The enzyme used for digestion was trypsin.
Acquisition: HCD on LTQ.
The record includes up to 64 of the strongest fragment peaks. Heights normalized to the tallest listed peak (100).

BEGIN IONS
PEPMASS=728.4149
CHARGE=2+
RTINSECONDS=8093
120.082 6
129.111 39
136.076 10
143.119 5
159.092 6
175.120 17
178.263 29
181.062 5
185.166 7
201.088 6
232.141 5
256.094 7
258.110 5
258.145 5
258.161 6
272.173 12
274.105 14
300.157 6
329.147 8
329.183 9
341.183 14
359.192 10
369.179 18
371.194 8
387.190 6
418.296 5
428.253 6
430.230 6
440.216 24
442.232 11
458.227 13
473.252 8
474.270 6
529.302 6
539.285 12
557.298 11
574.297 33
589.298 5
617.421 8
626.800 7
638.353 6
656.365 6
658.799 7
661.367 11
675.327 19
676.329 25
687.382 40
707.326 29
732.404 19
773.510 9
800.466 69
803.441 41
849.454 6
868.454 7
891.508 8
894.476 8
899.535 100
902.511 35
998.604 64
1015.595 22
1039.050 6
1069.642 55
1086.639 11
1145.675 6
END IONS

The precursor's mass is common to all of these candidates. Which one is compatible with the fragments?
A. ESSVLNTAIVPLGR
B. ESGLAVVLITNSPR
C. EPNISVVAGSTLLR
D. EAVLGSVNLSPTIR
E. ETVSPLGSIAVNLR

Option B: ESGLAVVLITNSPR. Series b and y, matched ions: 2 for A, 14 for B, 1 for C, 7 for D and 1 for E.

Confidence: high
Fragment annotation:
175.12,y1
256.09,b3-H2O
258.15,int. SGL
272.17,y2
274.11,b3
329.18,int. ITN
359.19,a4
369.18,b4-H2O
387.19,b4
430.23,a5
440.22,b5-H2O
458.23,b5
473.25,y4
529.30,a6
539.29,b6-H2O
557.30,b6
574.30,y5
638.35,b7-H2O
656.37,b7
687.38,y6
800.47,y7
899.54,y8
998.60,y9
1069.64,y10